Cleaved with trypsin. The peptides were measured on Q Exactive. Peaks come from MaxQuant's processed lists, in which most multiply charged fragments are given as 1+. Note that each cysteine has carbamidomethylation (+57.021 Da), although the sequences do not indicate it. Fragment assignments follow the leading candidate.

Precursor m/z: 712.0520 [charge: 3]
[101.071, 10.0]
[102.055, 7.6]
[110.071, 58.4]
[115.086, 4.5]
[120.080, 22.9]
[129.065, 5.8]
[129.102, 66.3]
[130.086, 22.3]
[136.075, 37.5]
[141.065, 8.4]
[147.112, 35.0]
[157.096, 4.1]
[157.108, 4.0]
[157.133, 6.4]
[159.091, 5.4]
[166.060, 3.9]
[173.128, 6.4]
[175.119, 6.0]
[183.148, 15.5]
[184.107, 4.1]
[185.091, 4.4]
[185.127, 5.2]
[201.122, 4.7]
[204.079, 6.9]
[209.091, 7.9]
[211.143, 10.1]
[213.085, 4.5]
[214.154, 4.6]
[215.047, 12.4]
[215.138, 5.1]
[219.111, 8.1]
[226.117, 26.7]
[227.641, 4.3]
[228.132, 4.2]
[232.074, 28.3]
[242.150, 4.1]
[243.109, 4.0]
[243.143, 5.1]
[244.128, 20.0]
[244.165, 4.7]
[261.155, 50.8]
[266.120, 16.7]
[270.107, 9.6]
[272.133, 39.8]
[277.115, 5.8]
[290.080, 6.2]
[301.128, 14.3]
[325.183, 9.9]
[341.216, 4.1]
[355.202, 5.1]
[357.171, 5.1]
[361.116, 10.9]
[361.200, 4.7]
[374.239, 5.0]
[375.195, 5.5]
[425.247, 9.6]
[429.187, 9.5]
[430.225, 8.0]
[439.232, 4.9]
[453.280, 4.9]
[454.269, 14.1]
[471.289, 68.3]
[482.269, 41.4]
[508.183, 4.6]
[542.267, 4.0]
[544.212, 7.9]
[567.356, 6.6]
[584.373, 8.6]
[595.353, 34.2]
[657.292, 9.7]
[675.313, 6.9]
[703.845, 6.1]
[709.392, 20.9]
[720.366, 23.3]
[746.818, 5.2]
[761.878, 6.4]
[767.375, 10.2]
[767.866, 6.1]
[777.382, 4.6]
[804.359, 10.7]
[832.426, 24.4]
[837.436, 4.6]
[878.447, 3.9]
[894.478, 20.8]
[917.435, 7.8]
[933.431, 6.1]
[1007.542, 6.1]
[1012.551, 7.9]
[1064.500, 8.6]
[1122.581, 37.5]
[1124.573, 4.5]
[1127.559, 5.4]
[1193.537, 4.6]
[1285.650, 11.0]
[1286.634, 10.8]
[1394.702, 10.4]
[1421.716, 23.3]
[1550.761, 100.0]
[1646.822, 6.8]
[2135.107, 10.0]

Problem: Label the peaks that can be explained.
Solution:
y1 +K	147.112
y2 +N	261.155
y3 +L	374.239
y4 +P	471.289
y5 +I	584.373
y7²⁺ +HQ	425.247
y8 +Y	1012.551
b2 +RD	272.133
b4 +PI	482.269
b5 +L	595.353
b6 +N	709.392
b6²⁺	355.202
b8 +QG	894.478
b10 +ID	1122.581
b11 +Y	1285.650
b13 +HQ	1550.761
b14²⁺ +I	832.426
y1-H2O	129.102
y1-NH3	130.086
y2-H2O	243.143
y2-NH3	244.128
y4-H2O	453.280
y13-NH3²⁺	761.878
b8-NH3²⁺	439.232
b13-NH3²⁺	767.375
b14-NH3	1646.822
a5	567.356
int PI-CO	183.148
int DP-CO	185.091
int PI	211.143
int DP	213.085
int QI-CO	214.154
int LN	228.132
int QI	242.150
int NQ	243.109
int YH	301.128
int PLN	325.183
int ILN	341.216
int YHQ	429.187
int YHQI	542.267
int DYHQ	544.212
immonium Q	101.071
immonium H	110.071
immonium Y	136.075

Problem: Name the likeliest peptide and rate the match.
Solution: RDPILNQGIDYHQIPLNK (0.99)

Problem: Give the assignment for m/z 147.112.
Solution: m/z: 147.112 | Ion: y1 | Description: the last residue (K), charge 1+

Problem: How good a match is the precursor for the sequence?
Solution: Computed m/z 712.0516, giving +0.5 ppm error.